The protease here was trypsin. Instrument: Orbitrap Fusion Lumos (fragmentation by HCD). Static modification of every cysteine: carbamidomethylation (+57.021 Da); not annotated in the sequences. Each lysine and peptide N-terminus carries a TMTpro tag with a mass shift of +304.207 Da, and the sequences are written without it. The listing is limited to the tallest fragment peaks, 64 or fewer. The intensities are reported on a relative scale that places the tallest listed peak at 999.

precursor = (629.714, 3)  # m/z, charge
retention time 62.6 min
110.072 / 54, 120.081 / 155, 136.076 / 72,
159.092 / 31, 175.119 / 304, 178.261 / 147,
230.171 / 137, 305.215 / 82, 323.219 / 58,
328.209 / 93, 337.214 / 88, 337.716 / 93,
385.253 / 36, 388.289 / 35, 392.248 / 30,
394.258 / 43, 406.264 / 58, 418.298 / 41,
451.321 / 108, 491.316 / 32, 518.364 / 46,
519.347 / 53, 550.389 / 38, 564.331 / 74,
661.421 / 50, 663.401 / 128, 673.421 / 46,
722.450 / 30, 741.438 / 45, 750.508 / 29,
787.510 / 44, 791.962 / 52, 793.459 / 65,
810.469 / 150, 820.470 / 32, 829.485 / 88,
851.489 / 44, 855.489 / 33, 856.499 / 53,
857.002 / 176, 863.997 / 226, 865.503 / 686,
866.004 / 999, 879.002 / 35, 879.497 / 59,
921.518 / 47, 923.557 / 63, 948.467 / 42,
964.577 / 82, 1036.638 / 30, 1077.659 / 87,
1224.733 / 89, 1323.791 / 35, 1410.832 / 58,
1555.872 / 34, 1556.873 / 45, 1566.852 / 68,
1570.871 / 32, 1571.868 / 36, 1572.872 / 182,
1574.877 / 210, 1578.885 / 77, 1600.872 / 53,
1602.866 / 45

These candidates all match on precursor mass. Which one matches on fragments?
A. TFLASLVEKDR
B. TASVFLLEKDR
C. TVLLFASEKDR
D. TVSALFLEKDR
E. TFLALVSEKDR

The peptide is TASVFLLEKDR (B). Matching the b and y ions to the spectrum gives 7 for A, 16 for B, 7 for C, 11 for D and 7 for E.

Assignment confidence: 0.99
Marked peaks: 120.081 = immonium F | 175.119 = y1 | 305.215 = intact tag | 406.264 = b1 | 564.331 = b3 | 663.401 = b4 | 722.450 = y3 | 741.438 = y10(2+) | 810.469 = b5 | 851.489 = y4 | 857.002 = b10(2+) | 923.557 = b6 | 964.577 = y5 | 1036.638 = b7 | 1077.659 = y6 | 1224.733 = y7 | 1323.791 = y8 | 1410.832 = y9